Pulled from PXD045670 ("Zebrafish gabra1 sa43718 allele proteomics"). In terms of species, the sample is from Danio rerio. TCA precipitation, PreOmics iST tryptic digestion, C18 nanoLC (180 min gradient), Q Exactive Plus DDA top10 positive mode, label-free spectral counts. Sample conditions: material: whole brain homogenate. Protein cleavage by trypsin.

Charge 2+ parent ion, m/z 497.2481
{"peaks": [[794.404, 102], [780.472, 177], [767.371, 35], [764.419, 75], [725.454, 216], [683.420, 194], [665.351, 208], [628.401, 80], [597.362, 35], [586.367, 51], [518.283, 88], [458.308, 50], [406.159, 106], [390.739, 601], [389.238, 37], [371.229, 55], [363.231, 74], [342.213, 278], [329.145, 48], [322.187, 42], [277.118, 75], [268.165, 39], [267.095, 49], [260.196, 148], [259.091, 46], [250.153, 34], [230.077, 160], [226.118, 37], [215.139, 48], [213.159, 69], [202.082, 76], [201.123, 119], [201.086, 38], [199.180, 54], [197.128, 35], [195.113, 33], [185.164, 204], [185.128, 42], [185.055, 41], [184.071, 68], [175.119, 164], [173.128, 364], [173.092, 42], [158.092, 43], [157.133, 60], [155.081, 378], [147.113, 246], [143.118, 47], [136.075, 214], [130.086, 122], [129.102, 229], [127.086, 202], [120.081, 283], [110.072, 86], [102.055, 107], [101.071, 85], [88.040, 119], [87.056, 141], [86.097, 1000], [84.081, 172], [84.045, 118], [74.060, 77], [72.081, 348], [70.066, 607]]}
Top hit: NDVFEEIK (99%)
Calculated mass: 992.4815 Da
Precursor error: +0.2 ppm
Share of listed intensity explained: 42%
Backbone bonds with an ion: 6 of 7
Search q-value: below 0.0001
Protein match: Synaptotagmin-2 isoform X1 (syt2b, A0AC58JWG8)
Protein positions: 53-60
Neutral mass: 992.482 Da
Assignments: 86.097 -> immonium L/I | 72.081 -> immonium V | 120.081 -> immonium F | 147.113 -> y(1) | 129.102 -> y(1)-H2O | 665.351 -> y(5) | 84.081 -> immonium K-NH3 | 230.077 -> b(2) | 260.196 -> y(2) | 87.056 -> a(1) | 130.086 -> y(1)-NH3 | 88.040 -> immonium D | 84.045 -> immonium E-H2O | 102.055 -> immonium E | 406.159 -> internal FEE | 518.283 -> y(4) | 202.082 -> a(2) | 764.419 -> y(6) | 371.229 -> y(3)-H2O | 329.145 -> b(3) | 389.238 -> y(3)